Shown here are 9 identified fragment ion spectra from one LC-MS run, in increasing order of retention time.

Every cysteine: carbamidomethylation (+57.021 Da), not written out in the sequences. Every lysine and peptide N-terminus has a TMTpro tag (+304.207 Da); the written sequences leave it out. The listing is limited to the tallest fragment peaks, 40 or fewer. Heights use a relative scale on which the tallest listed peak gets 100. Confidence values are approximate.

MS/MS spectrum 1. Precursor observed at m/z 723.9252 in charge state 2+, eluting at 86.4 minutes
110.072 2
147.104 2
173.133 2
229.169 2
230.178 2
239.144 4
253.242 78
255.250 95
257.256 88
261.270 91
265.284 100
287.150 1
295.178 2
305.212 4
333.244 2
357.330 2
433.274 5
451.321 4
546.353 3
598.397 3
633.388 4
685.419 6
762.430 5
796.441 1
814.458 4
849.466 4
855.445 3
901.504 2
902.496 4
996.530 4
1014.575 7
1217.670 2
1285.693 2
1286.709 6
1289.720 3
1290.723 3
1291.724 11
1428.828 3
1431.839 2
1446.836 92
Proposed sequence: QLSESFK
ID confidence: 90%
Species: Cricetulus griseus; Order not shown by the fragments: none
Annotation:
110.072 2 n/a
147.104 2 n/a
173.133 2 n/a
229.169 2 n/a
230.178 2 n/a
239.144 4 n/a
253.242 78 n/a
255.250 95 n/a
257.256 88 n/a
261.270 91 n/a
265.284 100 n/a
287.150 1 n/a
295.178 2 n/a
305.212 4 tag ion
333.244 2 n/a
357.330 2 n/a
433.274 5 b1
451.321 4 y1
546.353 3 b2
598.397 3 y2
633.388 4 b3
685.419 6 y3
762.430 5 b4
796.441 1 y4-H2O
814.458 4 y4
849.466 4 b5
855.445 3 n/a
901.504 2 y5
902.496 4 n/a
996.530 4 b6
1014.575 7 y6
1217.670 2 n/a
1285.693 2 n/a
1286.709 6 n/a
1289.720 3 n/a
1290.723 3 n/a
1291.724 11 n/a
1428.828 3 n/a
1431.839 2 n/a
1446.836 92 p

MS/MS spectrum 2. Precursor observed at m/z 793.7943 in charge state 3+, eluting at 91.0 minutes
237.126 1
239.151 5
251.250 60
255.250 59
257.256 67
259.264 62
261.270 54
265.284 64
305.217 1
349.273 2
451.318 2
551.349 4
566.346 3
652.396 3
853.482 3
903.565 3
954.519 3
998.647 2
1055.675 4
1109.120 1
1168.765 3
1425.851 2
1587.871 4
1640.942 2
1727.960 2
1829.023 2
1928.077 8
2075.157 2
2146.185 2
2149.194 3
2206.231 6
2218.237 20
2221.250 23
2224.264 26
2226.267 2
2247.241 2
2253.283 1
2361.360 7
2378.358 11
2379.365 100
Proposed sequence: FVTSNTQELGKDK
ID confidence: 90%
Order not shown by the fragments: N5-T6, Q7-L9
Annotation:
237.126 1 n/a
239.151 5 n/a
251.250 60 n/a
255.250 59 n/a
257.256 67 n/a
259.264 62 n/a
261.270 54 n/a
265.284 64 n/a
305.217 1 n/a
349.273 2 n/a
451.318 2 y1
551.349 4 b2
566.346 3 y2
652.396 3 b3
853.482 3 n/a
903.565 3 n/a
954.519 3 b6
998.647 2 y3
1055.675 4 y4
1109.120 1 n/a
1168.765 3 n/a
1425.851 2 y7
1587.871 4 n/a
1640.942 2 y9
1727.960 2 y10
1829.023 2 y11
1928.077 8 y12
2075.157 2 n/a
2146.185 2 n/a
2149.194 3 n/a
2206.231 6 n/a
2218.237 20 n/a
2221.250 23 n/a
2224.264 26 n/a
2226.267 2 n/a
2247.241 2 n/a
2253.283 1 n/a
2361.360 7 n/a
2378.358 11 n/a
2379.365 100 p

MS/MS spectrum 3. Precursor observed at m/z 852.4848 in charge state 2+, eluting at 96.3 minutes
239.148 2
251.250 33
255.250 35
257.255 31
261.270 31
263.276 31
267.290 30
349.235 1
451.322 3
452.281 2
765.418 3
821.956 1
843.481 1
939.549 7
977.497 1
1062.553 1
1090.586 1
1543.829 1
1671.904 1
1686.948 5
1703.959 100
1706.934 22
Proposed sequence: FQGQPDIYK
ID confidence: 90%
Species: Cricetulus griseus; Order not shown by the fragments: Q2-Q4, P5-D6
Annotation:
239.148 2 n/a
251.250 33 n/a
255.250 35 n/a
257.255 31 n/a
261.270 31 n/a
263.276 31 n/a
267.290 30 n/a
349.235 1 n/a
451.322 3 y1
452.281 2 b1
765.418 3 b4
821.956 1 n/a
843.481 1 p-H2O^2
939.549 7 y5
977.497 1 b6
1062.553 1 n/a
1090.586 1 b7
1543.829 1 n/a
1671.904 1 n/a
1686.948 5 n/a
1703.959 100 p
1706.934 22 n/a

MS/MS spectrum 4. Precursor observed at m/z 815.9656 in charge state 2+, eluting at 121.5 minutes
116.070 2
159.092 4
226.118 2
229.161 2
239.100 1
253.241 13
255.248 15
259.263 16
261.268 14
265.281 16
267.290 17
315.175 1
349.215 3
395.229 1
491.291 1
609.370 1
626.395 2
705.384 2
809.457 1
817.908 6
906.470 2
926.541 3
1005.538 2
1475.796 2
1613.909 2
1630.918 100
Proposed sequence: WVDSNVPQIIR
ID confidence: 90%
Order not shown by the fragments: V2-D3, S4-N5, P7-R11
Annotation:
116.070 2 n/a
159.092 4 imm W
226.118 2 n/a
229.161 2 n/a
239.100 1 n/a
253.241 13 n/a
255.248 15 n/a
259.263 16 n/a
261.268 14 n/a
265.281 16 n/a
267.290 17 n/a
315.175 1 n/a
349.215 3 n/a
395.229 1 n/a
491.291 1 b1
609.370 1 y5-NH3
626.395 2 y5
705.384 2 b3
809.457 1 n/a
817.908 6 n/a
906.470 2 b5
926.541 3 y8
1005.538 2 b6
1475.796 2 n/a
1613.909 2 n/a
1630.918 100 p

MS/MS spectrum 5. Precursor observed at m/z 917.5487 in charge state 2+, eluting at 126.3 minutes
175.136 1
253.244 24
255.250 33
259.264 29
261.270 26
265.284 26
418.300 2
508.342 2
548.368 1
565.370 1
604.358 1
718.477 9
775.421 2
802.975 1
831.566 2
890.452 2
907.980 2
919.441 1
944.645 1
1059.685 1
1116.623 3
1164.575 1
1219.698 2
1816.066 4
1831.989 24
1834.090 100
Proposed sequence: LQNDDILPLGK
ID confidence: 90%
Order not shown by the fragments: Q2-D4, P8-L9, G10-K11
Annotation:
175.136 1 n/a
253.244 24 n/a
255.250 33 n/a
259.264 29 n/a
261.270 26 n/a
265.284 26 n/a
418.300 2 b1
508.342 2 y2
548.368 1 n/a
565.370 1 n/a
604.358 1 n/a
718.477 9 y4
775.421 2 b4
802.975 1 n/a
831.566 2 y5
890.452 2 b5
907.980 2 n/a
919.441 1 n/a
944.645 1 y6
1059.685 1 y7
1116.623 3 b7
1164.575 1 n/a
1219.698 2 n/a
1816.066 4 n/a
1831.989 24 n/a
1834.090 100 p

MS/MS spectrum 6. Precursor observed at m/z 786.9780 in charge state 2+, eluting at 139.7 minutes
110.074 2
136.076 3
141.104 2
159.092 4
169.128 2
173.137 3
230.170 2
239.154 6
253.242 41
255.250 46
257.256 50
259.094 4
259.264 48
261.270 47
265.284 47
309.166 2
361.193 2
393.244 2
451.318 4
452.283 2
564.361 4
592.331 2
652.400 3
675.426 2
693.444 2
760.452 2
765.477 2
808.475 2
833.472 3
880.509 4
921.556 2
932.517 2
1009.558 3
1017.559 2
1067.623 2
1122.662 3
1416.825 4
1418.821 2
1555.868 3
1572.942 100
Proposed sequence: FISLDELK
ID confidence: 90%
Order not shown by the fragments: I2-S3
Annotation:
110.074 2 n/a
136.076 3 n/a
141.104 2 n/a
159.092 4 n/a
169.128 2 n/a
173.137 3 n/a
230.170 2 n/a
239.154 6 n/a
253.242 41 n/a
255.250 46 n/a
257.256 50 n/a
259.094 4 n/a
259.264 48 n/a
261.270 47 n/a
265.284 47 n/a
309.166 2 n/a
361.193 2 n/a
393.244 2 n/a
451.318 4 y1
452.283 2 b1
564.361 4 n/a
592.331 2 n/a
652.400 3 b3
675.426 2 y3-H2O
693.444 2 y3
760.452 2 n/a
765.477 2 b4
808.475 2 y4
833.472 3 n/a
880.509 4 b5
921.556 2 y5
932.517 2 n/a
1009.558 3 b6
1017.559 2 n/a
1067.623 2 n/a
1122.662 3 n/a
1416.825 4 n/a
1418.821 2 n/a
1555.868 3 n/a
1572.942 100 p

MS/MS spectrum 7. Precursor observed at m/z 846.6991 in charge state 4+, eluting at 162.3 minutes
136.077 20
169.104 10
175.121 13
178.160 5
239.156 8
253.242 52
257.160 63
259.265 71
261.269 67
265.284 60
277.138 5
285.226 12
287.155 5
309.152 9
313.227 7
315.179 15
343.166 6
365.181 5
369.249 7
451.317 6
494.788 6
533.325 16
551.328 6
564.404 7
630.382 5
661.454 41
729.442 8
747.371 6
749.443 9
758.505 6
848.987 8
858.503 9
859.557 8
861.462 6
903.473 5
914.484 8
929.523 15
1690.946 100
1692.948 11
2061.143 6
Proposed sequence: EVPVEAVDASGCAINYQGMSNLLPLK
ID confidence: 90%
Order not shown by the fragments: E1-V2, V7-L23
Annotation:
136.077 20 imm Y
169.104 10 n/a
175.121 13 n/a
178.160 5 n/a
239.156 8 n/a
253.242 52 n/a
257.160 63 n/a
259.265 71 n/a
261.269 67 n/a
265.284 60 n/a
277.138 5 n/a
285.226 12 n/a
287.155 5 n/a
309.152 9 n/a
313.227 7 n/a
315.179 15 n/a
343.166 6 n/a
365.181 5 n/a
369.249 7 n/a
451.317 6 y1
494.788 6 n/a
533.325 16 b2
551.328 6 n/a
564.404 7 y2
630.382 5 b3
661.454 41 y3
729.442 8 b4
747.371 6 n/a
749.443 9 n/a
758.505 6 n/a
848.987 8 n/a
858.503 9 b5
859.557 8 n/a
861.462 6 n/a
903.473 5 n/a
914.484 8 n/a
929.523 15 b6
1690.946 100 n/a
1692.948 11 n/a
2061.143 6 n/a

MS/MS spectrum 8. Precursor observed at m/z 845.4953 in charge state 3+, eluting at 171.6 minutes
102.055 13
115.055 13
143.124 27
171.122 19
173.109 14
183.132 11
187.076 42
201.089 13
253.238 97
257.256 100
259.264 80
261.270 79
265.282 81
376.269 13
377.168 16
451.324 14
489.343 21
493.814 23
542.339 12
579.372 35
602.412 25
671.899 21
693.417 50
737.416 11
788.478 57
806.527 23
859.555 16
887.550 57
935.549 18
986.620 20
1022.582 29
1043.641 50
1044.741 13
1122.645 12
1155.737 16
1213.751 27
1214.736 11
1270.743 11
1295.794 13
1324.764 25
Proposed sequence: ALLGEVVGLGEAVSELNQK
ID confidence: 99%
Species: Cricetulus griseus; Order not shown by the fragments: A1-L2, G4-E5, L9-G10, E11-V13, E15-L16
Annotation:
102.055 13 imm E
115.055 13 n/a
143.124 27 n/a
171.122 19 n/a
173.109 14 n/a
183.132 11 n/a
187.076 42 n/a
201.089 13 n/a
253.238 97 n/a
257.256 100 n/a
259.264 80 n/a
261.270 79 n/a
265.282 81 n/a
376.269 13 n/a
377.168 16 n/a
451.324 14 y1
489.343 21 b2
493.814 23 n/a
542.339 12 n/a
579.372 35 y2
602.412 25 b3
671.899 21 n/a
693.417 50 y3
737.416 11 y11-H2O^2
788.478 57 b5
806.527 23 n/a
859.555 16 a6
887.550 57 b6
935.549 18 y5
986.620 20 b7
1022.582 29 y6
1043.641 50 b8
1044.741 13 n/a
1122.645 12 n/a
1155.737 16 n/a
1213.751 27 b10
1214.736 11 n/a
1270.743 11 n/a
1295.794 13 n/a
1324.764 25 b11-H2O

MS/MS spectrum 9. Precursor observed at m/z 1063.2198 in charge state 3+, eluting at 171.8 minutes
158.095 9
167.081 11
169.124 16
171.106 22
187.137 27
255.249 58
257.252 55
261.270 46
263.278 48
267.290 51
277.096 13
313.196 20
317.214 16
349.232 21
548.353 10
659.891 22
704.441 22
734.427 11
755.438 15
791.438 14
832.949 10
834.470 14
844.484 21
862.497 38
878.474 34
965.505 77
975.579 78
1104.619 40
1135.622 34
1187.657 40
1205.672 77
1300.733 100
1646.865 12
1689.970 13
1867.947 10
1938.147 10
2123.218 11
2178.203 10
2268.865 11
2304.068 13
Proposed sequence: ANLTSAIETLCSVDSSVAVSSGGELFLR
ID confidence: 90%
Species: Cricetulus griseus; Order not shown by the fragments: A1-A6, L10-V17, A18-V19, G23-E24, L25-R28
Annotation:
158.095 9 y1-NH3
167.081 11 n/a
169.124 16 n/a
171.106 22 n/a
187.137 27 n/a
255.249 58 n/a
257.252 55 n/a
261.270 46 n/a
263.278 48 n/a
267.290 51 n/a
277.096 13 n/a
313.196 20 n/a
317.214 16 n/a
349.232 21 n/a
548.353 10 y4
659.891 22 n/a
704.441 22 n/a
734.427 11 y6
755.438 15 n/a
791.438 14 y7
832.949 10 n/a
834.470 14 n/a
844.484 21 b6-H2O
862.497 38 b6
878.474 34 y8
965.505 77 y9
975.579 78 b7
1104.619 40 b8
1135.622 34 y11
1187.657 40 b9-H2O
1205.672 77 b9
1300.733 100 b10-H2O
1646.865 12 b13-H2O
1689.970 13 n/a
1867.947 10 n/a
1938.147 10 n/a
2123.218 11 n/a
2178.203 10 n/a
2268.865 11 n/a
2304.068 13 n/a

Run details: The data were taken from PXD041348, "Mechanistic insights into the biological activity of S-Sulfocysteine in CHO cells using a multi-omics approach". The sample under study is from Cricetulus griseus. Sample conditions: run type: fraction series; strain: CHO-K1 GS; material: cells; extract: tryptic peptides, high pH reversed-phase fraction; fraction: fraction 3. Proteins were proteolysed with trypsin. Run on timsTOF Pro.